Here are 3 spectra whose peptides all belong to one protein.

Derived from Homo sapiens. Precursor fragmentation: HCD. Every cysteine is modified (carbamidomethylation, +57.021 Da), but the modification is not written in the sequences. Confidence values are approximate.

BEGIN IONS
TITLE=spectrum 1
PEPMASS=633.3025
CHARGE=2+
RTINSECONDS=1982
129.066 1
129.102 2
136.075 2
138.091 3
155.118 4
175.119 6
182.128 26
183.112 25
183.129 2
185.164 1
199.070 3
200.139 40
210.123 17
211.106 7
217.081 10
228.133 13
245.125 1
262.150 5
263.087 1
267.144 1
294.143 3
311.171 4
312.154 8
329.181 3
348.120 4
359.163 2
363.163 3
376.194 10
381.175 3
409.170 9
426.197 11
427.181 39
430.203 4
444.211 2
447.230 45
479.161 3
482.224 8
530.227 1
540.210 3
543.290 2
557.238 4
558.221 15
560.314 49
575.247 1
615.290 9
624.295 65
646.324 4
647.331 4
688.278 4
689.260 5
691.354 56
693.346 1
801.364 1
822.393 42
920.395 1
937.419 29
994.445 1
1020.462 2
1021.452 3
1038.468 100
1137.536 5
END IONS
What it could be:
1) QVTDMMIANSR	very strong
Annotated peaks: y1 = 175.119, TD-H2O internal = 199.070, a2 = 200.139, b2-H2O = 210.123, b2-NH3 = 211.106, TD internal = 217.081, b2 = 228.133, y2-NH3 = 245.125, y2 = 262.150, MM internal = 263.087, b3-H2O = 311.171, b3-NH3 = 312.154, b3 = 329.181, TDM internal = 348.120, y3-NH3 = 359.163, y3 = 376.194, b4-H2O = 426.197, b4-NH3 = 427.181, y4-NH3 = 430.203, b4 = 444.211, y4 = 447.230, TDMM internal = 479.161, y5-NH3 = 543.290, b5-H2O = 557.238, b5-NH3 = 558.221, y5 = 560.314, b5 = 575.247, precursor-H2O++ = 624.295, b6-H2O = 688.278, b6-NH3 = 689.260, y6 = 691.354, b7-H2O = 801.364, y7 = 822.393, y8-NH3 = 920.395, y8 = 937.419, y9-H2O = 1020.462, y9 = 1038.468, y10 = 1137.536

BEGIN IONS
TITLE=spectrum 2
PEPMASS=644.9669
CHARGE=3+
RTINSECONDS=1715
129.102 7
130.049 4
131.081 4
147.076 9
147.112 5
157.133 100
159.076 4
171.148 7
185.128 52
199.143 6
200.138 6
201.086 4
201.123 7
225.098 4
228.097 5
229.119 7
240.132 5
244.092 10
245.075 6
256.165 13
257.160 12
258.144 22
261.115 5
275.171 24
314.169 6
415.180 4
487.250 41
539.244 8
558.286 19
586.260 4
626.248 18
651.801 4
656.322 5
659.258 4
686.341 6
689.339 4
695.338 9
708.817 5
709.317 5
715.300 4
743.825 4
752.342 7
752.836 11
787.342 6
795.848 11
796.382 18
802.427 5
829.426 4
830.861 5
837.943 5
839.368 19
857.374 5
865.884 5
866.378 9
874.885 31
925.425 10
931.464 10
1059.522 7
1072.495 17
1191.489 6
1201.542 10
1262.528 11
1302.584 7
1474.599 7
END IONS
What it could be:
1) AIASSSNTEFETHAPDQK	very strong
Annotated peaks: y1-H2O = 129.102, AS-CO internal = 131.081, y1 = 147.112, a2 = 157.133, AS internal = 159.076, b2 = 185.128, DQ internal = 244.092, b3 = 256.165, y2-H2O = 257.160, y2-NH3 = 258.144, y2 = 275.171, y4 = 487.250, y5 = 558.286, y11++ = 651.801, y6 = 695.338, y12++ = 708.817, y12++ iso1 = 709.317, b14-NH3++ = 715.300, y13-NH3++ = 743.825, y13++ = 752.342, y14-NH3++ = 787.342, y14++ = 795.848, y7 = 796.382, y15-NH3++ = 830.861, y15++ = 839.368, y16-H2O++ = 865.884, y16-NH3++ = 866.378, y16++ = 874.885, y8 = 925.425, y9 = 1072.495, y10 = 1201.542, y11 = 1302.584

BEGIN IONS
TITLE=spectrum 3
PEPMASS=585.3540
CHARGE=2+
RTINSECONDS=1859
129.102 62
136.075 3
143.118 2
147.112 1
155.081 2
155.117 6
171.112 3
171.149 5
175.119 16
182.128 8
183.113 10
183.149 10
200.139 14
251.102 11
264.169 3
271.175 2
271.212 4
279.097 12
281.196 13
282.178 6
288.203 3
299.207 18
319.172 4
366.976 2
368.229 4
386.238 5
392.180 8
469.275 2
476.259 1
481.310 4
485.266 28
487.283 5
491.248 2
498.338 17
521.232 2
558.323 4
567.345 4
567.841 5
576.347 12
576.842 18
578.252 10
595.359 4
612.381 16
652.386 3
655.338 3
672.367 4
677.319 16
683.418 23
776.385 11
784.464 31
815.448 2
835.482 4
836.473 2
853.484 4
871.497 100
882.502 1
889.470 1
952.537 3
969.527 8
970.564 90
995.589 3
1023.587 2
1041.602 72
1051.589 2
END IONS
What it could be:
1) KAVSTANPLLR	very strong
Annotated peaks: AV-CO internal = 143.118, AV internal = 171.112, y1 = 175.119, b2-H2O = 182.128, b2-NH3 = 183.113, b2 = 200.139, y2-NH3 = 271.175, a3 = 271.212, b3-H2O = 281.196, b3-NH3 = 282.178, y2 = 288.203, b3 = 299.207, b4-H2O = 368.229, b4 = 386.238, b5-H2O = 469.275, y4-NH3 = 481.310, b5 = 487.283, y4 = 498.338, b6 = 558.323, precursor-H2O++ = 576.347, precursor-NH3++ = 576.842, y5-NH3 = 595.359, y5 = 612.381, b7-NH3 = 655.338, b7 = 672.367, y6 = 683.418, y7 = 784.464, y8-H2O = 853.484, y8 = 871.497, b9 = 882.502, y9 = 970.564, b10 = 995.589, y10-H2O = 1023.587, y10 = 1041.602

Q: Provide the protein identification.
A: Partitioning defective 6 homolog beta (PARD6B, Q9BYG5).

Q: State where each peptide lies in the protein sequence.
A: KAVSTANPLLR (80-90), QVTDMMIANSR (230-240), AIASSSNTEFETHAPDQK (344-361).

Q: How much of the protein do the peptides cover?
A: 11% of the sequence (40 out of 372 residues).